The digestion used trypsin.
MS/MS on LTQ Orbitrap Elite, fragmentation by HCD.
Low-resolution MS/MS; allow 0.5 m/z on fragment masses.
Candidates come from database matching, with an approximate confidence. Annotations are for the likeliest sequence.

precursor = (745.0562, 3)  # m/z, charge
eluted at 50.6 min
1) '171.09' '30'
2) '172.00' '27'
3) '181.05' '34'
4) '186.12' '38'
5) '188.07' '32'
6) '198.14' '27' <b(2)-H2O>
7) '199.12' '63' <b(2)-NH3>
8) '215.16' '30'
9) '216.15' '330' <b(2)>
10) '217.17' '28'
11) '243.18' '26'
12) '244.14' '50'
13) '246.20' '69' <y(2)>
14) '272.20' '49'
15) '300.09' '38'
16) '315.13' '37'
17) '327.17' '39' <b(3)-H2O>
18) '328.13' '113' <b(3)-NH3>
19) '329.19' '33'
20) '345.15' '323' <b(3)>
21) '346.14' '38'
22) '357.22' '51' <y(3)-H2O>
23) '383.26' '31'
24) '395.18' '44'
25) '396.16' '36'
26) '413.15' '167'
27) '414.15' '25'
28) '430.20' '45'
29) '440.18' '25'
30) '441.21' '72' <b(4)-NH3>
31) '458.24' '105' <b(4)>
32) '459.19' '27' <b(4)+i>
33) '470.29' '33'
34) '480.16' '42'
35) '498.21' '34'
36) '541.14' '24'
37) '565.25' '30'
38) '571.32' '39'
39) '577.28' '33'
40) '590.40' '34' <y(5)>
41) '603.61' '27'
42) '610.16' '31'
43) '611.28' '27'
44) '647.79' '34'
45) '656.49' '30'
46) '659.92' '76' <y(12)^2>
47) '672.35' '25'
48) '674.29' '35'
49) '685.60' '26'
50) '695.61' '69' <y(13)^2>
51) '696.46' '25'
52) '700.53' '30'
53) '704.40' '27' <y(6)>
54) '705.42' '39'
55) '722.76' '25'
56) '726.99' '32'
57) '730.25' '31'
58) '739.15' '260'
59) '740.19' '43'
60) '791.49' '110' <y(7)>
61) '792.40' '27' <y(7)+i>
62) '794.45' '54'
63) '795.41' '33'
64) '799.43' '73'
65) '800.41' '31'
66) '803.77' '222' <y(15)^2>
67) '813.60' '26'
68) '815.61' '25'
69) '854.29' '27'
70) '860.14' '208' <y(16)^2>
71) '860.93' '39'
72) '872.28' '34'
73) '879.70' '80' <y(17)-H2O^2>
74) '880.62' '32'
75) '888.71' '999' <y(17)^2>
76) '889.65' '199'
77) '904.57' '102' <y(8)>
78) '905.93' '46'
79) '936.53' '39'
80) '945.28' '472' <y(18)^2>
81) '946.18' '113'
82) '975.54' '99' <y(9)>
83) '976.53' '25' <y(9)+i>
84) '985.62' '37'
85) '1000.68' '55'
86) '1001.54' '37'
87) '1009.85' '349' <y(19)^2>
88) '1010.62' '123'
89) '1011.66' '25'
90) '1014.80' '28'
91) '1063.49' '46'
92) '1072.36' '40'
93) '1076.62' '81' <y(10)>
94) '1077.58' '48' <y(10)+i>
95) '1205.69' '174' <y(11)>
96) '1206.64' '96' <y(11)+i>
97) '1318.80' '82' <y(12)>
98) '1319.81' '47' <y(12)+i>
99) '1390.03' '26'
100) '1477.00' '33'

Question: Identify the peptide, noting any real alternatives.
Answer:
1) TNELGLESAIETALSNSKEVK (prob. 99%)